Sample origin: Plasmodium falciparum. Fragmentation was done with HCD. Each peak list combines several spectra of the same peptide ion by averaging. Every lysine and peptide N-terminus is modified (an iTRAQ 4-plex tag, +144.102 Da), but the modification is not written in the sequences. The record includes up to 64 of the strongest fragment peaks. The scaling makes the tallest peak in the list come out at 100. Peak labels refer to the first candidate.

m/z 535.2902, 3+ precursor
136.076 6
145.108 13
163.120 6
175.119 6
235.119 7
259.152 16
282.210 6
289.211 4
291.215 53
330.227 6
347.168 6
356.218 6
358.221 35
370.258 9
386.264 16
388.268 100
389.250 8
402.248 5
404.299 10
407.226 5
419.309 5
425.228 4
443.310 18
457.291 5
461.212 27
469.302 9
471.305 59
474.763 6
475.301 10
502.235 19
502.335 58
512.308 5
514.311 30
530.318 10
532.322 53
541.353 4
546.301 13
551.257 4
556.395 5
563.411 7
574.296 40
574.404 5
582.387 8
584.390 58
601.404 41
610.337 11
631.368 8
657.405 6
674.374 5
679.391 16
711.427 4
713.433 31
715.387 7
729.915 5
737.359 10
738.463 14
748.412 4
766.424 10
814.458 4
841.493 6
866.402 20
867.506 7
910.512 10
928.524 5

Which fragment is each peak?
{"175.119": "y1", "389.250": "y3", "502.335": "y4", "601.404": "y5", "738.463": "y6", "867.506": "y7", "347.168": "b2", "461.212": "b3", "574.296": "b4", "737.359": "b5", "866.402": "b6", "502.235": "b7²⁺", "546.301": "a4", "136.076": "imm Y", "145.108": "intact tag"}

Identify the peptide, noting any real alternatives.
SDNIYEHVLITR (confidence 99%)

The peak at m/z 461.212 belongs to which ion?
m/z 461.212 represents b3, namely the first 3 residues (SDN), charge 1+.

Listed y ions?
y1, y3, y4, y5, y6 and y7.

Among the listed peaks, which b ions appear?
b2, b3, b4, b5, b6 and b7.